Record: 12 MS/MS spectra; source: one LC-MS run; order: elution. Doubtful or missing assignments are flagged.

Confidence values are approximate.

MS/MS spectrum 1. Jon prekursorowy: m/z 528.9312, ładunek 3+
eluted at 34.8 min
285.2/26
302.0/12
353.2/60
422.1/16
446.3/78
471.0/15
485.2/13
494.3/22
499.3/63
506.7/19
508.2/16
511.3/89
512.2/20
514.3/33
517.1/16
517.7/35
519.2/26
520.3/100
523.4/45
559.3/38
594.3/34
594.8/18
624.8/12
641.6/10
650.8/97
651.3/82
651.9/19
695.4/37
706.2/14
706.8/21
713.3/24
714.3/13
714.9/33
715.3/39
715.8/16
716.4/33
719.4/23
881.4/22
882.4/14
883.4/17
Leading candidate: none found

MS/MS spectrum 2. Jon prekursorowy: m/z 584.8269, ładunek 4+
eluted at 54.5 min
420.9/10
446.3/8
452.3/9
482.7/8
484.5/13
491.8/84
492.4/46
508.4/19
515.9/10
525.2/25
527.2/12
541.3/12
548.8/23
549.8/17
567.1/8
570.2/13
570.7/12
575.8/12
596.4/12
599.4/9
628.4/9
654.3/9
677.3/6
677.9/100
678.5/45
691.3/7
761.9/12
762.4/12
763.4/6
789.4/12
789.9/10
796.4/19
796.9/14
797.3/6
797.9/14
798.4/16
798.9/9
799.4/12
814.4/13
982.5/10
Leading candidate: [+304.2071]-HLRPAPAGSYPAGESPLGVR
ID confidence: 85%
Monoisotopic mass: 2335.2722 Da
Bond coverage: 5 of 19
Peak identities:
491.8  y10^2
541.3  y5
596.4  b9^2
628.4  y6
677.9  b10^2
761.9  b12^2
796.4  y8-18
814.4  y8
982.5  y10

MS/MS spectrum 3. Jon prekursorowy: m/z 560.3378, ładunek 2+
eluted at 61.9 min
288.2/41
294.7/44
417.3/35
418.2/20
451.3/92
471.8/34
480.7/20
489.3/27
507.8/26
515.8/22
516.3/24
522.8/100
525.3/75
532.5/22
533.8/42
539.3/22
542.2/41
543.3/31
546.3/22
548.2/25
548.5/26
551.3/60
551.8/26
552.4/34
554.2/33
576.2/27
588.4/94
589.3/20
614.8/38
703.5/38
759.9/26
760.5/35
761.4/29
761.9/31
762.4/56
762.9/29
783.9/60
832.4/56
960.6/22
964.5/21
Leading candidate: unknown

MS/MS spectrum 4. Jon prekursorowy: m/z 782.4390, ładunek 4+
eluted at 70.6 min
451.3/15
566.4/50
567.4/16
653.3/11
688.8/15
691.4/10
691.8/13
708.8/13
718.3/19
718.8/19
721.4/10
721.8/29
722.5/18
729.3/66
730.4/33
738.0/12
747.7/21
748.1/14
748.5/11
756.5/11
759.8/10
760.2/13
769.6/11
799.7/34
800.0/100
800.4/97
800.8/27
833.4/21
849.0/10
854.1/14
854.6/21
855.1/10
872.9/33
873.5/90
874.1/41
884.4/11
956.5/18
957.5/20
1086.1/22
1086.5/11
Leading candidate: unidentified

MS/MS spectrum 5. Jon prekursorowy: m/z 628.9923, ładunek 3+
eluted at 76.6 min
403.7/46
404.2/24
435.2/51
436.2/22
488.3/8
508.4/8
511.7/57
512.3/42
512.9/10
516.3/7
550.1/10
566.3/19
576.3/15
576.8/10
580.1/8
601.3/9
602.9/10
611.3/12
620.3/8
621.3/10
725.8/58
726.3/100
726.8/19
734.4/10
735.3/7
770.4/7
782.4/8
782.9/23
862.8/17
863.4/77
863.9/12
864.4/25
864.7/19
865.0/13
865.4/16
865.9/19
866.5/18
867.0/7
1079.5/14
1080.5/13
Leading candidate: [+304.2071]-RTEDTDELADLFR
ID confidence: 80%
Other possibilities: [+304.2071]-RTEDSEELADLFR (15%)
The evidence is split between these peptides.
Peak identities for the first candidate:
403.7  b4^2
435.2  y3
511.7  b6^2
576.3  b7^2
621.3  y5
726.3  b10^2
734.4  y6
782.9  b11^2
863.4  y7
1079.5  y9

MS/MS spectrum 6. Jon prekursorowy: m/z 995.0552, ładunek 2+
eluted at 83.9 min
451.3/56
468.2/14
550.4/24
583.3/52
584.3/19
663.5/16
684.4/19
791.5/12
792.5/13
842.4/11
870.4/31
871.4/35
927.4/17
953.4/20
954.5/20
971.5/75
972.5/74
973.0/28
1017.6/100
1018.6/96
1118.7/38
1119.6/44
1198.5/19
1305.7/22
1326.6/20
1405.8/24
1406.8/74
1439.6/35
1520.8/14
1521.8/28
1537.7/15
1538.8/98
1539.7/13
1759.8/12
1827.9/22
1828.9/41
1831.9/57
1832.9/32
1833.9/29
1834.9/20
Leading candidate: unidentified

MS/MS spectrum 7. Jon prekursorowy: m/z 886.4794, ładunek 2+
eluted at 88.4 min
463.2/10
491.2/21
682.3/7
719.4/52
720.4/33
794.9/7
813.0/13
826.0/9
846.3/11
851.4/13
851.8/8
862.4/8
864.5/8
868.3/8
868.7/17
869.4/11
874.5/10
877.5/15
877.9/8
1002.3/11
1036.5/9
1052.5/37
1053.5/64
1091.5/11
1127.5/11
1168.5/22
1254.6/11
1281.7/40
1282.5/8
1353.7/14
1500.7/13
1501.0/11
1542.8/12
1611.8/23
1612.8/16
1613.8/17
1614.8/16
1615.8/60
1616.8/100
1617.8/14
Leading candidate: no confident match

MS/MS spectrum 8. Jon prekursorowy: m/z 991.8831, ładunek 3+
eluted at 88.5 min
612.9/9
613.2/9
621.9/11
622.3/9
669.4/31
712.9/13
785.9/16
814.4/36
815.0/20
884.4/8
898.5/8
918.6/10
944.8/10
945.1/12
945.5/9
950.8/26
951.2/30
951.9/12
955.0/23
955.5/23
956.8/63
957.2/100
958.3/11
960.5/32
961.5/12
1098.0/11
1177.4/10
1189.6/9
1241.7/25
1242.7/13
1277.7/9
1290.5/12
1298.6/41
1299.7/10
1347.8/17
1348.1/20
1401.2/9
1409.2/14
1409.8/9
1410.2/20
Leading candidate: not identified

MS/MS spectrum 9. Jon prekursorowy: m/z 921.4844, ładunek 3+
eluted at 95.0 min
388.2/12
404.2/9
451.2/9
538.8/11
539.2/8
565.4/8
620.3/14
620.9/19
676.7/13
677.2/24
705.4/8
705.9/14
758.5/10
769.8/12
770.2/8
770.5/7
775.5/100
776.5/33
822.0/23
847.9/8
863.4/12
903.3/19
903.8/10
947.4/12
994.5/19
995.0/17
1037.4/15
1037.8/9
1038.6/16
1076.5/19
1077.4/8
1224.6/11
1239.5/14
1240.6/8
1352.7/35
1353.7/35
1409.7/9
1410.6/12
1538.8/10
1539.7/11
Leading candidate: unknown

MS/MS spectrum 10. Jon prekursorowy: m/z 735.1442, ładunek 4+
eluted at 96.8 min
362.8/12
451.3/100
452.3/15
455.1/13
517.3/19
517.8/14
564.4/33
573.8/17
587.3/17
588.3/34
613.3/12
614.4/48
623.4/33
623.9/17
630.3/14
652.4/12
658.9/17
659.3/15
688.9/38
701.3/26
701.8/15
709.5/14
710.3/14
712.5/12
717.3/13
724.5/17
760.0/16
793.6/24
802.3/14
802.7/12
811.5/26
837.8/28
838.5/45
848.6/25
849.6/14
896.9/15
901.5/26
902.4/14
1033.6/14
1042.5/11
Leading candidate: unassigned

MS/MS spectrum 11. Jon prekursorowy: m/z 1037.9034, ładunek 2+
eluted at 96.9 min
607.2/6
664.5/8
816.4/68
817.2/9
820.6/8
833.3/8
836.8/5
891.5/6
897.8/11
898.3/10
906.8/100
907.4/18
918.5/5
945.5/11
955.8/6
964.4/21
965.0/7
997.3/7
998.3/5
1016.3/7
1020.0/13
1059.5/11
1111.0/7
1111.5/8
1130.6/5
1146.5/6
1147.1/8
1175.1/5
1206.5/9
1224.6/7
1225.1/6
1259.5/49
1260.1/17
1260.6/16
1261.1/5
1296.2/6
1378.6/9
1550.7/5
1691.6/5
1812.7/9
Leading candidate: unassigned

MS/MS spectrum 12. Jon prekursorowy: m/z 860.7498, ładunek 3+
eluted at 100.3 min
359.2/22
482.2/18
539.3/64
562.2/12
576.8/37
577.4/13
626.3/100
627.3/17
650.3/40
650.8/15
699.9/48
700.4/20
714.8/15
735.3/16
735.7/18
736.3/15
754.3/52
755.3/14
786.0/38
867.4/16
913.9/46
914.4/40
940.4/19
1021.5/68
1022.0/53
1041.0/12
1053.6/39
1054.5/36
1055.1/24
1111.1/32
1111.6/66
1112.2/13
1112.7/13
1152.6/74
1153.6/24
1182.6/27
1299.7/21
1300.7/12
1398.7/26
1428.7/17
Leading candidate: unassigned

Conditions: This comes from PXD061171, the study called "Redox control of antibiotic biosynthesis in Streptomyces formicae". Sample: Streptomyces formicae. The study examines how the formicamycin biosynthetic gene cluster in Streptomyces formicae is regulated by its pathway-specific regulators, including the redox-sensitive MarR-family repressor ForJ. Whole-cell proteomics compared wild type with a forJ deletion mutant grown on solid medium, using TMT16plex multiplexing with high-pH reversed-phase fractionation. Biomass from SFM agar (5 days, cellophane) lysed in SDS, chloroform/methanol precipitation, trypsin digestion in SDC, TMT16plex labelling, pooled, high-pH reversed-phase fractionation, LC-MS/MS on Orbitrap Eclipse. Sample conditions: material: whole-cell biomass; medium: SFM agar; time: 5 days growth. For digestion, trypsin was used. Run on Orbitrap Eclipse, fragmented with CID. Low-resolution MS/MS; allow 0.5 m/z on fragment masses.